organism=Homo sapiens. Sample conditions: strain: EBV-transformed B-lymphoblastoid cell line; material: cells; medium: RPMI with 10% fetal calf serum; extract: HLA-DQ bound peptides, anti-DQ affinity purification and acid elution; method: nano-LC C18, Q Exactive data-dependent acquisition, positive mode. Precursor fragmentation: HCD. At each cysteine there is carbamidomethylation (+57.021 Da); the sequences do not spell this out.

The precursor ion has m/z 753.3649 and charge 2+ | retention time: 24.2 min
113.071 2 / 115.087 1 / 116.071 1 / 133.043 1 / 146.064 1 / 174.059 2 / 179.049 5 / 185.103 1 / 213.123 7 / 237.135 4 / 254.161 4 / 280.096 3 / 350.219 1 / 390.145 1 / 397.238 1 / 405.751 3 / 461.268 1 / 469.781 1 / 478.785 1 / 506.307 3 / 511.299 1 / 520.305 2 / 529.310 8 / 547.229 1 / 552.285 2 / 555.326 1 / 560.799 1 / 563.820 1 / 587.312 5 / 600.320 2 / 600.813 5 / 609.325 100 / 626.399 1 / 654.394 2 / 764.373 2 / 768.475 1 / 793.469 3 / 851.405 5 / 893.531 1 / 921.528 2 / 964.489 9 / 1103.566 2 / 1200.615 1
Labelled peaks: y10++ 609.33 | y8 964.49 | y1 179.05 | y10-NH3++ 600.81 | y7 851.41 | int. PR 254.16 | y2 280.10 | y10-H2O++ 600.32 | y9-NH3++ 552.29 | int. PRLSTV 654.39 | y9-NH3 1103.57 | y6 764.37 | b1 174.06 | y4-NH3 547.23 | int. PRLST 555.33 | imm(C(cam)) 133.04 | y9++ 560.80 | y3-H2O 390.15 | y10-NH3 1200.62 | a1 146.06
Candidate sequences:
1) (+42.01)-MDPRLSTVRQTC	high, 99%
Modified residues: acetylation on the N-terminus | Formula: C60H104N20O21S2 | Calculated mass: 1504.7126 Da | Mass error: +1.7 ppm | Intensity explained: 73% | From protein: Lysosomal-associated transmembrane protein 5 (LAPTM5, Q13571) | Location: 1-12 | Residues the ladder does not order: T7-Q10